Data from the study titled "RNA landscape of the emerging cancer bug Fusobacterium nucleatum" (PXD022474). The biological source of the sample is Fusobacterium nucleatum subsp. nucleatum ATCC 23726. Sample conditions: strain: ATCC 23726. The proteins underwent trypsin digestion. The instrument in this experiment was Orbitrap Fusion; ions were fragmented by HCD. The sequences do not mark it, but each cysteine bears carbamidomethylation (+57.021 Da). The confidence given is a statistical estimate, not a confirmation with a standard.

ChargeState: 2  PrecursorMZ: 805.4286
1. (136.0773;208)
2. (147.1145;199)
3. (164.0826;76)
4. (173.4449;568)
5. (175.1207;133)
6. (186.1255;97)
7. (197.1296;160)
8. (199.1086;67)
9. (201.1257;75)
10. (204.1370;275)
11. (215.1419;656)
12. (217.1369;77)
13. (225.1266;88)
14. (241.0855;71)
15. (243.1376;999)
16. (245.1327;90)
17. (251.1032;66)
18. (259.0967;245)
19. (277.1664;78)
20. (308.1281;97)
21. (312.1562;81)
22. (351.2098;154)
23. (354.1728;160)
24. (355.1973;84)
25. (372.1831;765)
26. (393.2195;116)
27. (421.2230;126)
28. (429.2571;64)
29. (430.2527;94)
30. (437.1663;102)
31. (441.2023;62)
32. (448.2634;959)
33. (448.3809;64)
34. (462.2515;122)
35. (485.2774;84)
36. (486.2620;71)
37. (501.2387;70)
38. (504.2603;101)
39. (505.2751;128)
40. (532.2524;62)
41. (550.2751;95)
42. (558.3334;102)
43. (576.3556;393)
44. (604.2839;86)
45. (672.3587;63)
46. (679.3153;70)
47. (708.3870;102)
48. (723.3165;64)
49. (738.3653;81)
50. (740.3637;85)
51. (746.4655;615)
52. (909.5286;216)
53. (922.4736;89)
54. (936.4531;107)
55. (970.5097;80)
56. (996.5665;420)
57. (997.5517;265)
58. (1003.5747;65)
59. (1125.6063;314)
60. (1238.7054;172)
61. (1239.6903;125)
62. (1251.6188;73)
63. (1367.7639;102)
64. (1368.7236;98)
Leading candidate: IEELESYGIKPFGK
Conf.: 0.99
Mods: none
Calculated mass: 1608.8399 Da
Precursor mass error: +1.7 ppm
Matched intensity: 63%
Source protein: Lysine--tRNA ligase (lysS, Q8RG52)
Protein positions: 21-34
Order taken from the database: I1-E2, G8-I9
Annotation:
243.1376: b2
448.2634: y4
372.1831: b3
215.1419: a2
746.4655: y7
996.5665: y9
576.3556: y5
1125.6063: y10
204.1370: y2
259.0967: internal EE
909.5286: y8
136.0773: imm. Y
147.1145: y1
1238.7054: y11
354.1728: b3-H2O
351.2098: y3
186.1255: y2-H2O
308.1281: internal SYG
430.2527: y4-H2O
245.1327: internal PF
225.1266: b2-H2O
217.1369: internal PF-CO
241.0855: internal EE-H2O